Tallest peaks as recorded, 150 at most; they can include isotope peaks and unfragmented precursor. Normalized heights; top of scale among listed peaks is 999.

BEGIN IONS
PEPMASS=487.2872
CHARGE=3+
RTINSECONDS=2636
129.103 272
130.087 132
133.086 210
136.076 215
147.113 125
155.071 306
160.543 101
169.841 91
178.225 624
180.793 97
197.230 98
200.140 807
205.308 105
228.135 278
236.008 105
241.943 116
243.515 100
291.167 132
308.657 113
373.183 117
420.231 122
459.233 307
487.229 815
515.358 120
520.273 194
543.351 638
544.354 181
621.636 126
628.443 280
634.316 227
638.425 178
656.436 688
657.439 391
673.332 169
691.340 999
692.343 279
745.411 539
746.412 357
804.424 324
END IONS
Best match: KTTVLLLGNTQSGK (prob. 99%)
Elemental formula: C63H114N18O21
Calculated mass: 1458.8406 Da
Error: -0.6 ppm
Matched intensity: 49%
Bond coverage: 7 of 13
Protein's organism: Plasmodium berghei
Measured neutral mass: 1458.840 Da
Explained peaks:
  147.113 y1
  291.167 y3
  520.273 y5
  634.316 y6
  691.340 y7
  804.424 y8
  543.351 b5
  656.436 b6
  129.103 y1-18
  130.087 y1-17
  308.657 y6-18(2+)
  673.332 y7-18
  638.425 b6-18
  515.358 a5
  628.443 a6
  544.354 b5 13C
  657.439 b6 13C
  692.343 y7 13C

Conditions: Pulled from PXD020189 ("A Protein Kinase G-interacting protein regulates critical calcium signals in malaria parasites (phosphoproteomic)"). Sample: Plasmodium berghei ANKA. Recorded for this sample: strain: ANKA. The digest was prepared with trypsin. Recorded on Orbitrap Fusion Lumos.